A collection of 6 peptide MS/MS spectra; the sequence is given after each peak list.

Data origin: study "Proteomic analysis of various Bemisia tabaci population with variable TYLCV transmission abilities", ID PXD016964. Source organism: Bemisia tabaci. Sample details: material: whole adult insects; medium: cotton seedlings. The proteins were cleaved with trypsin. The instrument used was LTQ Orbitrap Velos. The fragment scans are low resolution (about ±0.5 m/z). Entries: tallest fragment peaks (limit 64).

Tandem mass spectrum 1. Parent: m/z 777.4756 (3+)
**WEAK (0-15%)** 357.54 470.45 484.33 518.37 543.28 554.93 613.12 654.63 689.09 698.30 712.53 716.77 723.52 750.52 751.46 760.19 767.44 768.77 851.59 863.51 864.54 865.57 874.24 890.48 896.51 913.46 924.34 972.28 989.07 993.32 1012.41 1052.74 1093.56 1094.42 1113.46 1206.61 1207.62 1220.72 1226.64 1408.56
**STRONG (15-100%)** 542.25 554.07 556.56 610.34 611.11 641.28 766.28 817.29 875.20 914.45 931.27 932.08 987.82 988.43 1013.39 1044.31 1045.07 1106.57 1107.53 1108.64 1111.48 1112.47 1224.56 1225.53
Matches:
1) LLTGVTIAEGGVLPNIQAILLPK	fairly high, 90%
Modified residues: none
Calculated monoisotopic mass: 2329.3985 Da
From protein: Histone H2A (BEMITA_LOCUS14219, A0A9P0FB05)
Species: Bemisia tabaci
Residues whose order the peaks leave open: T3-V5, T6-I7, A8-E9, P14-A18, P22-K23
Ion assignments: 554.07 is y10++; 1106.57 is y10; 1111.48 is b12; 987.82 is b20++; 931.27 is b19++; 1044.31 is b21++; 1224.56 is b13; 817.29 is y16++; 610.34 is y11++; 556.56 is b12++; 1012.41 is b11; 613.12 is b13++; 924.34 is y18++; 1052.74 is y21++; 698.30 is b7; 874.24 is b18++; 470.45 is y4; 484.33 is b5; 716.77 is y14++; 1206.61 is b13-H2O

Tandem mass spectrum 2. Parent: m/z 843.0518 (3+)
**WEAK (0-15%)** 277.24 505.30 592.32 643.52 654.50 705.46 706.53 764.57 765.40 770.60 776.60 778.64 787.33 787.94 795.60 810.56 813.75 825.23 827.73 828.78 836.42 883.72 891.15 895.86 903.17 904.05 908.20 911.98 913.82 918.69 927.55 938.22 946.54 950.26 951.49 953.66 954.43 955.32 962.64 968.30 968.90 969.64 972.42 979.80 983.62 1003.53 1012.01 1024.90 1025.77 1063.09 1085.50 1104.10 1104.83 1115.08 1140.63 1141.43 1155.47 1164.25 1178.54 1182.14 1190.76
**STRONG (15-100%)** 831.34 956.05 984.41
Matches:
1) AETSDVANAILDGADC[Methylthio]VMLSGETAK	fairly high, 90%
Modified residues: methylthio (MMTS) blocking on C16
Calculated monoisotopic mass: 2526.1288 Da
Residues whose order the peaks leave open: A1-A7, N8-I10, D12-V17, G21-K25
Ion assignments: 831.34 is a9; 1012.01 is b20++; 787.94 is b16-H2O++; 505.30 is y5; 592.32 is y6; 836.42 is y8; 705.46 is y7; 1085.50 is b11; 972.42 is b10; 927.55 is y18++; 706.53 is y7 13C

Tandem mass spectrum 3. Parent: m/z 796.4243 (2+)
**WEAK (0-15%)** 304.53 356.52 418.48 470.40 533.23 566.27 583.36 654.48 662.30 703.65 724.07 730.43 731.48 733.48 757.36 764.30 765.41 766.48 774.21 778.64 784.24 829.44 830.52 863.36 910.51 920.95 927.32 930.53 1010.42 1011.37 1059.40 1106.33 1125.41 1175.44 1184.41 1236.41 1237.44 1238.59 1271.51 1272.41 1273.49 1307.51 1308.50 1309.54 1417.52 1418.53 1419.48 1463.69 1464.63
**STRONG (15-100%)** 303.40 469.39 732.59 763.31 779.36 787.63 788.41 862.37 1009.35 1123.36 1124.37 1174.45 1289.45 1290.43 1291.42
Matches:
1) KGVAINFVTEDDKR	high, 99%
Modified residues: none
Calculated monoisotopic mass: 1590.8366 Da
From protein: Eukaryotic initiation factor 4A (BEMITA_LOCUS11652, A0A9P0CFY4)
Species: Bemisia tabaci
Residues whose order the peaks leave open: none
Ion assignments: 1289.45 is b12; 787.63 is precursor-H2O++; 1290.43 is b12 13C; 303.40 is y2; 732.59 is y13++; 1123.36 is y9; 1124.37 is y9 13C; 763.31 is y6; 1009.35 is y8; 862.37 is y7; 1174.45 is b11; 469.39 is b5; 1417.52 is b13; 1236.41 is y10; 1010.42 is y8 13C; 1418.53 is b13 13C; 764.30 is y6 13C; 829.44 is b8; 1175.44 is b11 13C; 1307.51 is y11; 1237.44 is y10 13C; 1059.40 is b10; 730.43 is b7; 1308.50 is y11 13C; 533.23 is y4; 930.53 is b9; 1106.33 is y9-NH3; 566.27 is b6-NH3; 1272.41 is b12-NH3; 654.48 is y11++; 863.36 is y7 13C; 1273.49 is b12-NH3 13C; 583.36 is b6; 830.52 is b8 13C; 703.65 is y12++; 1271.51 is b12-H2O; 470.40 is b5 13C; 1463.69 is y13; 662.30 is y5; 1464.63 is y13 13C

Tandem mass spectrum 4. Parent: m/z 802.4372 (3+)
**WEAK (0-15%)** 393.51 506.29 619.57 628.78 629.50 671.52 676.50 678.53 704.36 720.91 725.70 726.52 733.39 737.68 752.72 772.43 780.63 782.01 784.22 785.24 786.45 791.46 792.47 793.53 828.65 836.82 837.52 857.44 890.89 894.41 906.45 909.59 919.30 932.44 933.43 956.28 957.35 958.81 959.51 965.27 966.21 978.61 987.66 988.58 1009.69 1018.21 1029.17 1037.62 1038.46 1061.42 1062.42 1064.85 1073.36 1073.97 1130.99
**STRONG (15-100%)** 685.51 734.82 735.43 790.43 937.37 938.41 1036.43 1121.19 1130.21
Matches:
1) KSTLQDLAIATGGLVFGDEGTAIK	high, 99%
Modified residues: none
Calculated monoisotopic mass: 2404.2850 Da
From protein: Heat shock protein 60 (BEMITA_LOCUS8461, A0A7S5HG04)
Species: Bemisia tabaci
Residues whose order the peaks leave open: K1-A8, I9-G13, E19-G20, T21-A22
Ion assignments: 1130.21 is b23++; 790.43 is y8; 937.37 is y9; 685.51 is b14++; 734.82 is b15++; 1121.19 is b23-H2O++; 1036.43 is y10; 938.41 is y9 13C; 1073.97 is b22++; 791.46 is y8 13C; 1037.62 is y10 13C; 987.66 is b20++; 733.39 is y7; 628.78 is b13++; 857.44 is b8; 894.41 is b18++

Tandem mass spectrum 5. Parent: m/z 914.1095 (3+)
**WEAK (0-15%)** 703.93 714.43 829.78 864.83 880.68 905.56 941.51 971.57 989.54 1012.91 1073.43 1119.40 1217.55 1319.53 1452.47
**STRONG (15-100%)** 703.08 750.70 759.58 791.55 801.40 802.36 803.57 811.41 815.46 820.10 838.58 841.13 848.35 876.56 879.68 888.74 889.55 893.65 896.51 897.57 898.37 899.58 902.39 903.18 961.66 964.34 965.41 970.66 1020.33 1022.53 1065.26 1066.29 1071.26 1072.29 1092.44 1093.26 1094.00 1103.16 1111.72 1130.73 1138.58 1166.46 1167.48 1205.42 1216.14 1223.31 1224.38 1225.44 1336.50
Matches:
1) KDKEDFGTVVGIDLGTTYSC[Methylthio]VGVYK	high, 99%
Modified residues: methylthio (MMTS) blocking on C20
Calculated monoisotopic mass: 2739.3136 Da
Residues whose order the peaks leave open: K1-F6, T8-V9, G11-D13, G15-T16, Y18-V23, Y24-K25
Ion assignments: 820.10 is b7; 759.58 is b14++; 1223.31 is y11; 1224.38 is y11 13C; 703.08 is b13++; 964.34 is y8; 1065.26 is y9; 1216.14 is b23++; 1166.46 is y10 or b22++; 888.74 is b17++; 838.58 is b16++; 1066.29 is y9 13C; 965.41 is y8 13C; 1020.33 is b9; 811.41 is y15++; 1336.50 is y12; 989.54 is y19++; 1119.40 is b10

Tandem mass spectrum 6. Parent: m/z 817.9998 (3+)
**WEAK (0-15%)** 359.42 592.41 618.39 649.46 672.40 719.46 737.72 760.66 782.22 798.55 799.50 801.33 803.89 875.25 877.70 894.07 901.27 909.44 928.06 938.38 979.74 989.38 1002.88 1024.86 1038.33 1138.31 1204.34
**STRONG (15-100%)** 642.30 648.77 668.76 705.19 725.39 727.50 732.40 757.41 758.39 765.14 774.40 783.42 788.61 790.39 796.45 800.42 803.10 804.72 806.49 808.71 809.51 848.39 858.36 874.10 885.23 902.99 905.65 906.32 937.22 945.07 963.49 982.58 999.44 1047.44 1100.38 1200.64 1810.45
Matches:
1) WNAESDAYYTLC[Methylthio]MTDPDAPSR	fairly high, 90%
Modified residues: methylthio (MMTS) blocking on C12
Calculated monoisotopic mass: 2450.9817 Da
Residues whose order the peaks leave open: W1-A7, T10-L11, P16-A18, P19-R21
Ion assignments: 1047.44 is b18++; 848.39 is b14++; 642.30 is y6; 757.41 is y7; 648.77 is b11-H2O++; 937.22 is b8; 858.36 is y8; 1810.45 is b15; 732.40 is b12++; 1100.38 is b9; 906.32 is b15++; 774.40 is b7; 989.38 is y9; 938.38 is b8 13C; 1138.31 is y10; 1002.88 is b17-H2O++; 909.44 is a8; 592.41 is b10-H2O++; 1038.33 is b18-H2O++; 359.42 is y3